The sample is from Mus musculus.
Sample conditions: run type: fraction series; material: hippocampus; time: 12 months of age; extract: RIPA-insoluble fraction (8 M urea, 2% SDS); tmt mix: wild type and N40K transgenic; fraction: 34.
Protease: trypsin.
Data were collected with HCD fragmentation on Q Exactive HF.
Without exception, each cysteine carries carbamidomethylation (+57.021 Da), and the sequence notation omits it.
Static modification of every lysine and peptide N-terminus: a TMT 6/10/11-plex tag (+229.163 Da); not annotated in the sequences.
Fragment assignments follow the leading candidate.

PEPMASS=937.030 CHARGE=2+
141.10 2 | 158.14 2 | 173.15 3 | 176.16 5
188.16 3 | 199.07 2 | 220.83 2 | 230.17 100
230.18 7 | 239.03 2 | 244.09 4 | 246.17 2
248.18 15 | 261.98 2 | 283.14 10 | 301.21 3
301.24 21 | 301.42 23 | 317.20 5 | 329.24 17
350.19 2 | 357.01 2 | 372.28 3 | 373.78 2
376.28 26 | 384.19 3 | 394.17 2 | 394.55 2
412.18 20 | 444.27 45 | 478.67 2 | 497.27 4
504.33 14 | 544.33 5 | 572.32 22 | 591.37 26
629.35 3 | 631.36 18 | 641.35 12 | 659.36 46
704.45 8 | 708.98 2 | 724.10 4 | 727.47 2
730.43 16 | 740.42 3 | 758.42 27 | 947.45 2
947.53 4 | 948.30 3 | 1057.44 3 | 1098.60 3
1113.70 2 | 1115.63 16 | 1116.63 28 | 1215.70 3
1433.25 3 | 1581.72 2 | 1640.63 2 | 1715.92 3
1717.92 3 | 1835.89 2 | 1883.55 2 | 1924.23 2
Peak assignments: tag ion (230.17), b4 (659.36), b2 (444.27), b5 (758.42), y3 (591.37), y1 (376.28), b3 (572.32), a1 (301.24), int. PANE (412.18), a4 (631.36), b1 (329.24), y8 (1115.63), a5 (730.43), y2 (504.33), b4-H2O (641.35), int. PAN (283.14), y4 (704.45), a3 (544.33), int. DQ (244.09), y6 (947.53), b5-H2O (740.42), y8-NH3 (1098.60)
Best match: VDQSVPANEISQK
Chance of being right: 0.99
Modified residues: only the fixed ones
Chemical formula: C75[13C]8H139N19[15N]2O27
Matched intensity: 72%
Bond coverage: 10 of 12
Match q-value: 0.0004
Source protein: Small ribosomal subunit protein mS31 (Mrps31, Q61733)
Stretches of unproven order: P6-A7, N8-E9